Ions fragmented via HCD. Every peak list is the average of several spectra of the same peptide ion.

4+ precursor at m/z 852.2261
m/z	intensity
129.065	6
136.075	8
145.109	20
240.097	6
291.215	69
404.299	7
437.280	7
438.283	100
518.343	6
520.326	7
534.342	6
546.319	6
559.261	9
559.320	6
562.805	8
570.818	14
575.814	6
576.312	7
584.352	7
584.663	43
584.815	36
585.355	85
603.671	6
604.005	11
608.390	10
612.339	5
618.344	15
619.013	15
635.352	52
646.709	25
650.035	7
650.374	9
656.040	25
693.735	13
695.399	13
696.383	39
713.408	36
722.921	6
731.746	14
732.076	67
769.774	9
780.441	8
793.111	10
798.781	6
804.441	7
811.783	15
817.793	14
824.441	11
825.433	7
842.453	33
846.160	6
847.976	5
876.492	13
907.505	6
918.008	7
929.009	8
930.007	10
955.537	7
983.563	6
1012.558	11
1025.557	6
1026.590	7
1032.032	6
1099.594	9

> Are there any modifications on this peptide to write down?
Yes, the peptide has an iTRAQ 4-plex tag on the N-terminus, carbamidomethylation on C5, an iTRAQ 4-plex tag on K7, an iTRAQ 4-plex tag on K10 and an iTRAQ 4-plex tag on K24.

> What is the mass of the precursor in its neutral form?
Applying (m/z − 1.00728) × 4 yields 3404.875 Da.

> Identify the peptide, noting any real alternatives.
[iTRAQ4plex]-YVLDC[Carbamidomethyl]TK[iTRAQ4plex]PVK[iTRAQ4plex]DTILDISGLEQFFK[iTRAQ4plex]
ID confidence: 0.99

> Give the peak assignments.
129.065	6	none
136.075	8	imm. Y
145.109	20	cleaved tag
240.097	6	none
291.215	69	y1
404.299	7	none
437.280	7	none
438.283	100	y2
518.343	6	none
520.326	7	b3
534.342	6	none
546.319	6	b10(3+)
559.261	9	none
559.320	6	none
562.805	8	none
570.818	14	none
575.814	6	b7-H2O(2+)
576.312	7	b7-H2O(2+) M+1
584.352	7	int(PVK[iTRAQ4plex]D)
584.663	43	b11(3+)
584.815	36	b7(2+)
585.355	85	y3
603.671	6	none
604.005	11	none
608.390	10	none
612.339	5	none
618.344	15	b12(3+)
619.013	15	none
635.352	52	b4
646.709	25	none
650.035	7	none
650.374	9	none
656.040	25	b13(3+)
693.735	13	b14(3+)
695.399	13	y4-H2O
696.383	39	y4-NH3
713.408	36	y4
722.921	6	none
731.746	14	none
732.076	67	b15(3+)
769.774	9	b16(3+)
780.441	8	none
793.111	10	none
798.781	6	b17(3+)
804.441	7	none
811.783	15	none
817.793	14	b18(3+)
824.441	11	y5-H2O
825.433	7	y5-NH3
842.453	33	y5
846.160	6	none
847.976	5	prec-NH3(4+)
876.492	13	b11(2+)
907.505	6	none
918.008	7	b12-H2O(2+)
929.009	8	none
930.007	10	none
955.537	7	y6
983.563	6	b13(2+)
1012.558	11	y7
1025.557	6	none
1026.590	7	none
1032.032	6	none
1099.594	9	y8

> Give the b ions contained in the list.
b3, b4, b7, b10, b11, b12, b13, b14, b15, b16, b17 and b18.